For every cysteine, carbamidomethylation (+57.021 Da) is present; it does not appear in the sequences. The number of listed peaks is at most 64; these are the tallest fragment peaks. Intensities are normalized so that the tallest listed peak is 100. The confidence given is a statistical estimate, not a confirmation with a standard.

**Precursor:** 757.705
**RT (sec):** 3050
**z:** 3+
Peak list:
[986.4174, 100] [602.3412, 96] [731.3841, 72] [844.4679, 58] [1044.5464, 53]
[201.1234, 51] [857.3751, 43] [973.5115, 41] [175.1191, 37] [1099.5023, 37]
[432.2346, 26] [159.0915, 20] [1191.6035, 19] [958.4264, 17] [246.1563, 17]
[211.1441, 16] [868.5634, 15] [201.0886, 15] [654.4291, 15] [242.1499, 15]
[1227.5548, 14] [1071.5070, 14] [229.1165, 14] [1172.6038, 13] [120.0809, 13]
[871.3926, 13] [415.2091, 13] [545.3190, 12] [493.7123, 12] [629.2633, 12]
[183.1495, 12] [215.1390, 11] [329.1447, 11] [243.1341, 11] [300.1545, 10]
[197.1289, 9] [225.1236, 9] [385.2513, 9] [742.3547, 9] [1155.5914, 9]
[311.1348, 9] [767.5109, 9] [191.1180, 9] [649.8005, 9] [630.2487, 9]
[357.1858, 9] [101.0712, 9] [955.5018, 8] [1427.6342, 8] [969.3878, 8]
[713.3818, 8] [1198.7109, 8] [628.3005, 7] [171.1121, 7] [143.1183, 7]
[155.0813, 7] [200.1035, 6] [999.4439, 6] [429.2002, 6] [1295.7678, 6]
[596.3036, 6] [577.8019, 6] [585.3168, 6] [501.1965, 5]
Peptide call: DLQDRNDELQAELEGLWAR
Conf.: very high, 99%
Formula: C96H151N29O35
Bonds covered: 15 of 18
Order not fixed by the main ion series: D1-L2, Q3-R5
Assignments: 175.1191 y1, 246.1563 y2, 432.2346 y3, 545.3190 y4, 602.3412 y5, 731.3841 y6, 844.4679 y7, 973.5115 y8, 1044.5464 y9, 1172.6038 y10, 229.1165 b2, 628.3005 b5, 742.3547 b6, 857.3751 b7, 986.4174 b8, 493.7123 b8^2, 1099.5023 b9, 1227.5548 b10, 649.8005 b11^2, 1427.6342 b12, 415.2091 y3-17, 585.3168 y5-17, 357.1858 y6-18^2, 955.5018 y8-18, 577.8019 y10-18^2, 969.3878 b8-17, 201.1234 a2, 958.4264 a8, 1071.5070 a9, 143.1183 internal GL-28, 171.1121 internal GL, 200.1035 internal QA, 201.0886 internal AE, 215.1390 internal EL-28, 225.1236 internal EL-18, 242.1499 internal LQ, 243.1341 internal EL, 300.1545 internal LEG, 311.1348 internal QAE-18, 329.1447 internal QAE, 429.2002 internal ELEG, 101.0712 imm. Q, 159.0915 imm. W

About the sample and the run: Sample conditions: run type: standard. Tandem mass spectra were obtained by HCD. Material: synthetic peptides.